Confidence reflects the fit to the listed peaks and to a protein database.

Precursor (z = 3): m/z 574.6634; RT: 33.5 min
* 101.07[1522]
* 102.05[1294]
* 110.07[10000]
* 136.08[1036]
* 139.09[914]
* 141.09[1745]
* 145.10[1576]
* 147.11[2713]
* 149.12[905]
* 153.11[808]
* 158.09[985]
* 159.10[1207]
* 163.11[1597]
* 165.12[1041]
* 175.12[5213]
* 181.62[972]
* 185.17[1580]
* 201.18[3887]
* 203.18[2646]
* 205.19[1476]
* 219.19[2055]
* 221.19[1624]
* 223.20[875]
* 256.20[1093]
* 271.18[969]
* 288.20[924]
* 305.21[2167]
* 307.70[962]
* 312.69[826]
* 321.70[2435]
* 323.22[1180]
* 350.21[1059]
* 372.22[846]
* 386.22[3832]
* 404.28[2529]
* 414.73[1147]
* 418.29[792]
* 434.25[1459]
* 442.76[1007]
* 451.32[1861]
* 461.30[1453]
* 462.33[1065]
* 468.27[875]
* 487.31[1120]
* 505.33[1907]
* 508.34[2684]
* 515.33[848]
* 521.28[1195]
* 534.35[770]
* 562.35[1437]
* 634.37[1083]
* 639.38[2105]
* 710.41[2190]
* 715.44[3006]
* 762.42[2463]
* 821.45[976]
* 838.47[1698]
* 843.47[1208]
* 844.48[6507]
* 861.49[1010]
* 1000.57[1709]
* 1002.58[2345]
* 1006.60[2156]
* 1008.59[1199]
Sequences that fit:
1) [+304.2054]-VTHELQAM[+57.0215]K[+304.2054] 0.90
Molecular formula: C61[13C]14H128N20[15N]2O21S
Theoretical neutral mass: 1720.9755 Da
Mass error: -4.2 ppm
Matched intensity: 31%
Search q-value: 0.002
Source protein: Proteasome 26S subunit, ATPase 3 (PSMC3, A0A452E356)
Residues the ladder does not order: none
Peak identities: 101.07 imm. Q | 102.05 imm. E | 110.07 imm. H | 312.69 b3-H2O^2 | 321.70 b3^2 | 386.22 b4^2 | 404.28 b1 | 442.76 b5^2 | 451.32 y1 | 487.31 b2-H2O | 505.33 b2 | 639.38 y2 | 710.41 y3 | 821.45 y4-NH3 | 838.47 y4 | 861.49 prec^2

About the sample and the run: The sample was sourced from Capra hircus. The sample: strain: Anhui white goat; material: ovary; itraq mix: prepubertal and pubertal ovaries. Peptides were produced with trypsin as the protease. Run on Q Exactive HF.